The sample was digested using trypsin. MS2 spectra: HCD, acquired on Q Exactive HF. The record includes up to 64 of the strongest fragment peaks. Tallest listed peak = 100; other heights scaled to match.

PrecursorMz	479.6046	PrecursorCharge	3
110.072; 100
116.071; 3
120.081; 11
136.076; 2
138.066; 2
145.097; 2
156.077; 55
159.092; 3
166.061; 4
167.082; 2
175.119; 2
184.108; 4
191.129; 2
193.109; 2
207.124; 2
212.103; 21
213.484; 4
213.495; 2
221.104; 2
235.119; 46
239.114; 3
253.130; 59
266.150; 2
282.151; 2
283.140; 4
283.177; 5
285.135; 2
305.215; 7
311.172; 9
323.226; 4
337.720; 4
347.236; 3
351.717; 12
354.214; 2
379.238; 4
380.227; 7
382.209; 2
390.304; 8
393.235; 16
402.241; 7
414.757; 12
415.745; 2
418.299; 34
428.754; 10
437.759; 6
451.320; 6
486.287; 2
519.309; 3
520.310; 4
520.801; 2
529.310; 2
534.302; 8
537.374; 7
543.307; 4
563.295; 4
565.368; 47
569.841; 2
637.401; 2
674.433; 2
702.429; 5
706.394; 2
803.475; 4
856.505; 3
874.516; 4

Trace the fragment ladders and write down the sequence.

The precursor ion at m/z 479.6046 carries charge 3+, so its neutral mass is 1435.792 Da.

The y ladder begins at 19.018 (water plus a proton) and is read from the C-terminus:
y1 156.077: +137.059 = H
y2 253.130: +97.053 = P
y ion 563.295: +310.165 = an open gap
The last y ion falls 873.50 short of MH+, which corresponds to an open gap

Starting from a proton (1.007), the b series reads from the N-terminus:
b1 418.299: +417.292 = L/I with the terminal +304.21
b2 565.368: +147.069 = F
b3 702.429: +137.061 = H
b4 803.475: +101.046 = T
b5 874.516: +71.041 = A

The steps fix (+304.21)-LFHTA<310.165>PH, where a mass stands for residues that they leave open. I and L are not distinguished.

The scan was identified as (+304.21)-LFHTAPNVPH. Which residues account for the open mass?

Gap 310.165 -> PNV (310.164)
Whole peptide: calculated 1435.790 Da, measured 1435.792.

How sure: very strong, 99%
Fragment matches:
ion	m/z
y1	156.077
y2	253.130
y5	563.295
y5^2	282.151
b1	418.299
b2	565.368
b3	702.429
b3^2	351.717
b4	803.475
b4^2	402.241
b5	874.516
b5^2	437.759
b6^2	486.287
b7^2	543.307
y1-18	138.066
y2-18	235.119
b4-18^2	393.235
b5-18	856.505
b5-18^2	428.754
b7-18^2	534.302
a1	390.304
a2	537.374
a3	674.433
int(PN-28)	184.108
int(PN)	212.103
int(HT-18)	221.104
int(HT)	239.114
int(APN)	283.140
int(FH)	285.135
int(PNV)	311.172
int(APNV)	382.209
imm(H)	110.072
imm(F)	120.081
intact tag	305.215